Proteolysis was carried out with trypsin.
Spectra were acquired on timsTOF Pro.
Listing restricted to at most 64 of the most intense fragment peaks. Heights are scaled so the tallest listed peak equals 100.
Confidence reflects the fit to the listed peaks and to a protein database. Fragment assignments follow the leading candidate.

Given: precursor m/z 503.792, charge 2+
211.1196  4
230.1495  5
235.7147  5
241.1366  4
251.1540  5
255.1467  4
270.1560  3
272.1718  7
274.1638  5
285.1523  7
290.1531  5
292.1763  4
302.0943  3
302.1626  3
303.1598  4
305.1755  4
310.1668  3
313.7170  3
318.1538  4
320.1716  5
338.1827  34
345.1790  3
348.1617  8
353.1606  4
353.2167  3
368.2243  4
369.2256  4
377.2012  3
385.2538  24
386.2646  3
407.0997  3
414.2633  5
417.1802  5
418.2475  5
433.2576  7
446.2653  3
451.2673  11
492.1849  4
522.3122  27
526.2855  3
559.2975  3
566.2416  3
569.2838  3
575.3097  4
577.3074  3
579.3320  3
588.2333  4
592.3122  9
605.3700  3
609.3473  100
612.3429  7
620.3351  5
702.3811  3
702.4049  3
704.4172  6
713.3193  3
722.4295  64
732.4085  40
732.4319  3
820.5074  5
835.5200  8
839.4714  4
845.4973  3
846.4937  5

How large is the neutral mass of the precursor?
M = (m/z − 1.00728) × 2 = 1005.569 Da.

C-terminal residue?
Arginine, written R.

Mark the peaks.
m/z 609.3473: y5+
m/z 722.4295: y6+
m/z 338.1827: int. ISH
m/z 522.3122: y4+
m/z 385.2538: y3+
m/z 451.2673: int. IISH
m/z 592.3122: y5-NH3+
m/z 835.5200: y7+
m/z 272.1718: y2+
m/z 285.1523: b3+
m/z 704.4172: y6-H2O+
m/z 320.1716: int. ISH-H2O
m/z 255.1467: y2-NH3+
m/z 303.1598: b6-NH3++
m/z 305.1755: y5++
m/z 368.2243: y3-NH3+

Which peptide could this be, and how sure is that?
GNIISHLPR
Certainty: 0.99

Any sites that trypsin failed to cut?
No site was missed.

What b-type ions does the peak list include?
b3.